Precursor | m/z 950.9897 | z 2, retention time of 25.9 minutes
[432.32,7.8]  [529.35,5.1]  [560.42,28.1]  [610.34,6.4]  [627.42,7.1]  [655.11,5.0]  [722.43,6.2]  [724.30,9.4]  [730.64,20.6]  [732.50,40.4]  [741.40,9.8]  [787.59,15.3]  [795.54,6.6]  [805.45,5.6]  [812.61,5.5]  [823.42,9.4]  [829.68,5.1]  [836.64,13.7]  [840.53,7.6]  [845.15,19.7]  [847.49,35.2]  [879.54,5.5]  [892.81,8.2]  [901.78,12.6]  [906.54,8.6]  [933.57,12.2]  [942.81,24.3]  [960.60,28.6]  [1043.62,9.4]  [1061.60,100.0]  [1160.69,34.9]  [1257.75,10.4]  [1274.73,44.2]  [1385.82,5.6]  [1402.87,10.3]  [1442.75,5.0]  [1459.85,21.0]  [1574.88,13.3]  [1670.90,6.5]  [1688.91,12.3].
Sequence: VLNDGQNVTLDGDKGTVR - 0.99
Chemical formula: C78H133N25O30; Order not shown by the fragments: G12-D13, G15-R18
Explained peaks:
- 432.32: y(4)
- 560.42: y(5)
- 610.34: b(6)-NH3
- 627.42: b(6)
- 724.30: b(7)-NH3
- 730.64: y(14)^2
- 732.50: y(7)
- 741.40: b(7)
- 805.45: b(16)-H2O^2
- 812.61: a(8)
- 823.42: b(8)-NH3
- 840.53: b(8)
- 845.15: y(16)^2
- 847.49: y(8)
- 892.81: y(17)-H2O^2
- 901.78: y(17)^2
- 942.81: precursor-NH3^2
- 960.60: y(9)
- 1043.62: y(10)-H2O
- 1061.60: y(10)
- 1160.69: y(11)
- 1257.75: y(12)-NH3
- 1274.73: y(12)
- 1385.82: y(13)-NH3
- 1402.87: y(13)
- 1442.75: y(14)-NH3
- 1459.85: y(14)
- 1574.88: y(15)
- 1670.90: y(16)-H2O
- 1688.91: y(16)

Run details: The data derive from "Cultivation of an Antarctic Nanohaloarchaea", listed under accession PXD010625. Sample details: run type: fraction series; organism: Candidatus Nanohaloarchaeum antarcticus with Halorubrum lacusprofundi (enrichment co-culture); material: cells (whole cell protein extract); extract: SDS-PAGE gel slice, in-gel trypsin digest; fraction: gel slice 175-315 kDa. Enzyme: trypsin. These spectra were measured on Orbitrap Fusion Lumos. Fragments were measured at unit resolution, so match them within 0.5 m/z.